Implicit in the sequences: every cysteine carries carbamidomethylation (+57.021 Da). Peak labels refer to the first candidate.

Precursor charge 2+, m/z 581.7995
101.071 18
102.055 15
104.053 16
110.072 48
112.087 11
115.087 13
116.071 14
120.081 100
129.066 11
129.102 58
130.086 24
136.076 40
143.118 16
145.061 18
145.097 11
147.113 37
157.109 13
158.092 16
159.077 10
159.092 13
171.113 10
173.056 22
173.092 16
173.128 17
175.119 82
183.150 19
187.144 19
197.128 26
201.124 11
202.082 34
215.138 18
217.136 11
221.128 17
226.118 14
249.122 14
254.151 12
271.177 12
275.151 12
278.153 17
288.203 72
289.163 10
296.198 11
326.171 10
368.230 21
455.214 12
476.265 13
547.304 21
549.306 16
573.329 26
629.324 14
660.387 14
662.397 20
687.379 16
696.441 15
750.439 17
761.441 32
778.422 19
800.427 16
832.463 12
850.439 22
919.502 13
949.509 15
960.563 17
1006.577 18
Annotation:
175.12  y1
288.20  y2
476.27  y4
547.30  y5
660.39  y6
761.44  y7
919.50  y9
173.06  b2
157.11  y1-H2O
158.09  y1-NH3
271.18  y2-NH3
145.06  a2
104.05  immonium M
112.09  immonium R-NH3
ID: DGASATLAGMIR, probability 99%
PTMs: none
Precursor error: +2.8 ppm
Bonds covered: 8 of 11
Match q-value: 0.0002
Organism: Neurospora crassa
Order taken from the database: D1-G2, S4-A5, G9-M10

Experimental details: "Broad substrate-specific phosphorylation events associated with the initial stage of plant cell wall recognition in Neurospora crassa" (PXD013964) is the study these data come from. The origin of the sample is Neurospora crassa. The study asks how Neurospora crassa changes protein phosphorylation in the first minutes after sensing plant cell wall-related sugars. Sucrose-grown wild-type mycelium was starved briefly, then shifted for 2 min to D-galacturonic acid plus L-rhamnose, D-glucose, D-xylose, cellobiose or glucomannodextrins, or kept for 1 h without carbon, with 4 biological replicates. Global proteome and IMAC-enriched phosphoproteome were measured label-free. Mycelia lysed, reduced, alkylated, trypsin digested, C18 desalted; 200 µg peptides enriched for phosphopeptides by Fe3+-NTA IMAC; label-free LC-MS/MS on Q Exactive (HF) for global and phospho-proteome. Conditions of this sample: strain: FGSC 2489; genotype: wild type; medium: Vogel's salts, pre-grown on 2% sucrose; treatment: glucomannodextrins; dose: 2 mM; time: 2 minute. The protease here was trypsin.